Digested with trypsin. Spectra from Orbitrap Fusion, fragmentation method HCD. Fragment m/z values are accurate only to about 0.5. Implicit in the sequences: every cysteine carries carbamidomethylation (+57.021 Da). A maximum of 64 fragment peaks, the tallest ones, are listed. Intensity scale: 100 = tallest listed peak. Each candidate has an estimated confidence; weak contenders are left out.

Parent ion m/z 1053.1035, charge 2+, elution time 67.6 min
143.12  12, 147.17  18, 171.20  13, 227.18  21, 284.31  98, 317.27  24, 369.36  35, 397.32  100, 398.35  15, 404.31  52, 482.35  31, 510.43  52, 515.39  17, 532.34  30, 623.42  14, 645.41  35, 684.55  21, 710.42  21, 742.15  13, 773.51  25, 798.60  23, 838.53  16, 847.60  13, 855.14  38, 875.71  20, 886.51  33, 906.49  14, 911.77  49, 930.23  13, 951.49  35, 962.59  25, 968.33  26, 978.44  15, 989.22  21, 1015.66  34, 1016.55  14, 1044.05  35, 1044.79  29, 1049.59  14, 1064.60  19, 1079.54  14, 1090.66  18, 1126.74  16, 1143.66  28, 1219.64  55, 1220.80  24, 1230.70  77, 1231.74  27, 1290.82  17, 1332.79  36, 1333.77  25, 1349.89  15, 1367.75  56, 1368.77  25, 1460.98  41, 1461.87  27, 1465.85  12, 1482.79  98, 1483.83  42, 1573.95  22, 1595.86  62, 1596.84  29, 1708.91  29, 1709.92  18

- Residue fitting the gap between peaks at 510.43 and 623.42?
  Taking the difference yields 112.99, in agreement with leucine or isoleucine (L/I), residue mass 113.08.

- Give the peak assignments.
  147.17: y1, 317.27: y3, 404.31: y4, 532.34: y5, 645.41: y6, 773.51: y7, 886.51: y8, 1015.66: y9, 1143.66: y10, 1230.70: y11, 1367.75: y12, 684.55: y12^2, 1482.79: y13, 742.15: y13^2, 1595.86: y14, 798.60: y14^2, 1708.91: y15, 855.14: y15^2, 911.77: y16^2, 968.33: y17^2, 171.20: b2, 284.31: b3, 397.32: b4, 510.43: b5, 623.42: b6, 875.71: b8, 962.59: b9, 1090.66: b10, 1219.64: b11, 1332.79: b12, 1460.98: b13, 1573.95: b14, 515.39: y5-17, 1126.74: y10-17, 1465.85: y13-17, 143.12: a2, 369.36: a4, 710.42: a7, 847.60: a8, 1044.05: precursor-18^2, 398.35: b4 iso1, 1016.55: y9 iso1, 1220.80: b11 iso1, 1231.74: y11 iso1, 1333.77: b12 iso1, 1368.77: y12 iso1, 1461.87: b13 iso1, 1483.83: y13 iso1, 1596.84: y14 iso1, 1709.92: y15 iso1

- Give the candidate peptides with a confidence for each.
  GLILLIDHSQELQLQSGLK (almost certain)

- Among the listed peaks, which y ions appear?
  y1, y3, y4, y5, y6, y7, y8, y9, y10, y11, y12, y13, y14, y15, y16 and y17.

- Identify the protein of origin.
  Microsomal triglyceride transfer protein large subunit (MTTP, P55157), residues 730 to 748.

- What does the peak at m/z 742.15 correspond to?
  m/z: 742.15 | Ion: y13^2 | Description: the last 13 residues (DHSQELQLQSGLK), charge 2+

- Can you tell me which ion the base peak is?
  Ion: b4. m/z: 397.32. Corresponds to the first 4 residues (GLIL), charge 1+.